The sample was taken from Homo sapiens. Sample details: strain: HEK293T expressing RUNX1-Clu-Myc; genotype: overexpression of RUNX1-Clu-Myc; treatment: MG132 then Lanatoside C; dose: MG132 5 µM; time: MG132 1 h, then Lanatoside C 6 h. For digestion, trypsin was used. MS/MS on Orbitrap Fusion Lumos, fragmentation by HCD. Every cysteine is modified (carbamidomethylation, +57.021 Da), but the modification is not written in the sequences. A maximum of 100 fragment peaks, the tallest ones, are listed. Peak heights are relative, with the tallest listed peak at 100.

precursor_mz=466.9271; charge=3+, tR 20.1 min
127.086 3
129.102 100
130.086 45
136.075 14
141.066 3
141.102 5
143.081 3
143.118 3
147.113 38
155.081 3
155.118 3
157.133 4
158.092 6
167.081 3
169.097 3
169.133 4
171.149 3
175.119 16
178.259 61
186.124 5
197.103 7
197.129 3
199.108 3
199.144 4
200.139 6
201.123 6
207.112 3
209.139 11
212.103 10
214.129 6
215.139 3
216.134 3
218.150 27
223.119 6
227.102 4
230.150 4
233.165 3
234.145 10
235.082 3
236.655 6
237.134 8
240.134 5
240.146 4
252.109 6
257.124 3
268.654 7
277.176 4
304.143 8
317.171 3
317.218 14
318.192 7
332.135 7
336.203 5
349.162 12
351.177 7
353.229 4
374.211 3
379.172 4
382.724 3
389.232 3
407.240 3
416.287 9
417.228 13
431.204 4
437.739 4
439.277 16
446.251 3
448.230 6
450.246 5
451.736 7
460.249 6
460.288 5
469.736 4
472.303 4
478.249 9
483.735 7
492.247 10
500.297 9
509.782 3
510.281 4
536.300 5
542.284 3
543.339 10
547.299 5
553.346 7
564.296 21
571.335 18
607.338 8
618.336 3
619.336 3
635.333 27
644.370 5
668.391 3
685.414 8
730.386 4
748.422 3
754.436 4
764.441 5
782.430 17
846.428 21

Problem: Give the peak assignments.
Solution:
y1 +K	147.113
y2 +A	218.150
y3 +V	317.218
y4 +V	416.287
y5 +H	553.346
y5 2+	277.176
y7 +PN	764.441
y7 2+	382.724
b2 +M(+15.99)R	304.143
b3 +I	417.228
b4 +F	564.296
b5 +A	635.333
b7 +PN	846.428
b8 2+ +H	492.247
y1-H2O	129.102
y1-NH3	130.086
y2-H2O	200.139
y2-NH3	201.123
y7-NH3 2+	374.211
b2-CH4SO	240.146
b3-CH4SO	353.229
b4-CH4SO	500.297
b5-CH4SO	571.335
b6-CH4SO	668.391
b7-CH4SO	782.430
b8-NH3 2+	483.735
a3	389.232
a4	536.300
a5	607.338
internal HVV	336.203
internal PNH	349.162
internal NHV	351.177
internal HVVA	407.240
internal PNHV	448.230
internal NHVV	450.246
internal PNHVV	547.299
internal PNHVVA	618.336

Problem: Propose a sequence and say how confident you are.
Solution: M(+15.99)RIFAPNHVVAK, 99%

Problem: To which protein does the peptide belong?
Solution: Large ribosomal subunit protein eL20 (RPL18A, Q02543), residues 30 to 41.

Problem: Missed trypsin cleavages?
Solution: The peptide has 1, after R2.

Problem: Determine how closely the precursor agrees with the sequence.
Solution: The calculated m/z comes out at 466.9273, for an error of -0.5 ppm.